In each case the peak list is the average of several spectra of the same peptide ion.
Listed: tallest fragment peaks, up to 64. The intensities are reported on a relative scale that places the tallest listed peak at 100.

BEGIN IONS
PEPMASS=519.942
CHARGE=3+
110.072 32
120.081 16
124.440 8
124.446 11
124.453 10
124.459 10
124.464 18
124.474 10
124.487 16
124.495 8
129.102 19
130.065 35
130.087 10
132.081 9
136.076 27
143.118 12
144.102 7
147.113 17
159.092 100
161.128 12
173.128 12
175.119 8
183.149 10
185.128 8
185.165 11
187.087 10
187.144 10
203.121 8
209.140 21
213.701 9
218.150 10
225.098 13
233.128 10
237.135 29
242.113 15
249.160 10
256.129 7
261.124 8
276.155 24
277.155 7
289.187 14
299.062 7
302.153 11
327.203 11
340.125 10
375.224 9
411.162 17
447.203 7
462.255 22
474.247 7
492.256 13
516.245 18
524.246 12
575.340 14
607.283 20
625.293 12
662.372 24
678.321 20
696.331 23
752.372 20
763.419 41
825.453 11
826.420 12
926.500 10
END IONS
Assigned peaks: 110.072 imm(H), 129.102 y1-H2O, 130.087 y1-NH3, 147.113 y1, 225.098 b2, 276.155 y2, 277.155 y2 M+1, 340.125 b3, 375.224 y3, 411.162 b4, 462.255 y4, 524.246 b5, 575.340 y5, 607.283 b6-H2O, 625.293 b6, 662.372 y6, 678.321 b7-H2O, 696.331 b7, 763.419 y7
Best hit: SHDALTAVTSLSVD(me)K [85%] or SHDALTAVTSLSVDK(me) [10%]
Monoisotopic mass: 1556.8046 Da
Explained intensity: 35%
Cleavages seen: 13 of 14
Protein's organism: Escherichia coli
Order taken from the database: S1-H2

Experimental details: The specimen is from Escherichia coli. Fragmentation type: HCD.